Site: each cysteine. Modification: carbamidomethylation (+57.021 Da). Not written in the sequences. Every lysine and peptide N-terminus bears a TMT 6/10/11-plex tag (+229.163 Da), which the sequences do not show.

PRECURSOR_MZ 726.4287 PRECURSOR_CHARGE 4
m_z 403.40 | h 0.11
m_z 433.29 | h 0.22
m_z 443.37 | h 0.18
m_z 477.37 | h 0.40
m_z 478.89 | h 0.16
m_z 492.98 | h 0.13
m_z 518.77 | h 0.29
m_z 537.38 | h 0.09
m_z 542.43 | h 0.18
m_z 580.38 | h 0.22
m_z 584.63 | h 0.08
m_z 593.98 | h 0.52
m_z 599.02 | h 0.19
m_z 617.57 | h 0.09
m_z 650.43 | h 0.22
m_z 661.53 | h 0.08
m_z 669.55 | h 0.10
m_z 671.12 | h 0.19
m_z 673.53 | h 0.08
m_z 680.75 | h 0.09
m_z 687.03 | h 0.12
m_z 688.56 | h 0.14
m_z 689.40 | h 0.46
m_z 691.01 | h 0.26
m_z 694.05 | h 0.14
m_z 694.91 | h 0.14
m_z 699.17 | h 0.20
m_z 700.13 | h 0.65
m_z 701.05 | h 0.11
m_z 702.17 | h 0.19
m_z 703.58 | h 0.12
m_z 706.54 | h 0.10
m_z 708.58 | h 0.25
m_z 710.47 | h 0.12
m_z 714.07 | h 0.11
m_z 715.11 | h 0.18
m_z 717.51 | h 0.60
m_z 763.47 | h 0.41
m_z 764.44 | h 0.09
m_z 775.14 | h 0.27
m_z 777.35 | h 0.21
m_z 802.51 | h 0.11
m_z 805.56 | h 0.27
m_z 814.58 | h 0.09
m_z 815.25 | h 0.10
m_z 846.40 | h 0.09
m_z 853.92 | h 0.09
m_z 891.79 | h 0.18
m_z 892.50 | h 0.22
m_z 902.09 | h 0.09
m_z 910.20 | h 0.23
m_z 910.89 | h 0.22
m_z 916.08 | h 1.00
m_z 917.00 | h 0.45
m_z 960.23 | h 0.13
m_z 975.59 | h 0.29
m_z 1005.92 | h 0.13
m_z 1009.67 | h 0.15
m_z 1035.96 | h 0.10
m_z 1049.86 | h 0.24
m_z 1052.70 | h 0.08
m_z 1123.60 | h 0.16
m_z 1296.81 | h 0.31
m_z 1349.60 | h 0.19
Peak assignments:
403.40	y5 2+
433.29	y2
443.37	b4 2+
492.98	b5 2+
542.43	b6 2+
580.38	y3
593.98	b10 3+
599.02	b7 2+
673.53	a2
700.13	b13 3+
708.58	y4
805.56	y5
853.92	y11 2+
892.50	y6
960.23	y13 2+
1009.67	y14 2+
1049.86	b13 2+
1052.70	y7
1123.60	y8
1349.60	y10
Interpretation: KNPSVVIKPEACSPQFGK
Est. probability: 0.99
Close rivals: none
Modifications: only the fixed ones
Calculated mass: 2901.6922 Da
Error: -2.2 ppm
Bonds covered: 12 of 17
Source protein: ATR-interacting protein (ATRIP, Q8WXE1)
Organism: Homo sapiens
Precursor neutral mass: 2901.686 Da
Order not fixed by the main ion series: K1-S4, P9-E10, G17-K18

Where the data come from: The sample material stems from Homo sapiens. Digestion enzyme: trypsin. Note that the data were acquired on Orbitrap Fusion Lumos with CID fragmentation. Fragment tolerance: 0.5 m/z.